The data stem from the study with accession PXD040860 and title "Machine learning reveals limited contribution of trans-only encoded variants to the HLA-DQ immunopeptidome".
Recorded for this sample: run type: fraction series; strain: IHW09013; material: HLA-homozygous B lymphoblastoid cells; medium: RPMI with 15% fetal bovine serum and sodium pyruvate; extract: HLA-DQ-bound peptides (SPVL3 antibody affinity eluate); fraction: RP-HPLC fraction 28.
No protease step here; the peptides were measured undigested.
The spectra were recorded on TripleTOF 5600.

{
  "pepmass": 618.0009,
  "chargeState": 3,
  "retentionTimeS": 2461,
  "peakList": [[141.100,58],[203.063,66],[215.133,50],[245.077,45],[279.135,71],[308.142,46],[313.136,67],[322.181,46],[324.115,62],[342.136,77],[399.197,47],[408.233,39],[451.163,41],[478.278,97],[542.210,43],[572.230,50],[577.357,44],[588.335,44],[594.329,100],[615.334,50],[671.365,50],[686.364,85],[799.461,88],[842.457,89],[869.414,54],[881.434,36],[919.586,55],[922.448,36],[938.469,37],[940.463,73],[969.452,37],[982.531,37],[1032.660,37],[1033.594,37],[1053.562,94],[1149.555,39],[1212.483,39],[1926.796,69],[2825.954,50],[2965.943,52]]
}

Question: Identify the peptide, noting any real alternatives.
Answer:
* APDEETLIALLAHAKM(ox)L, high

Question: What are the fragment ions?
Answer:
594.329	y16+++
478.278	y4+
1053.562	b10+
842.457	y15++
799.461	y7+
686.364	y6+
342.136	internal-PDE
940.463	b9+
279.135	y2+
324.115	internal-PDE-H2O
141.100	a2+
919.586	y9-CH4SO+
869.414	b8+
615.334	y5+
572.230	internal-PDEET
542.210	b5+
408.233	internal-AHAK
1032.660	y10-CH4SO+
922.448	b9-H2O+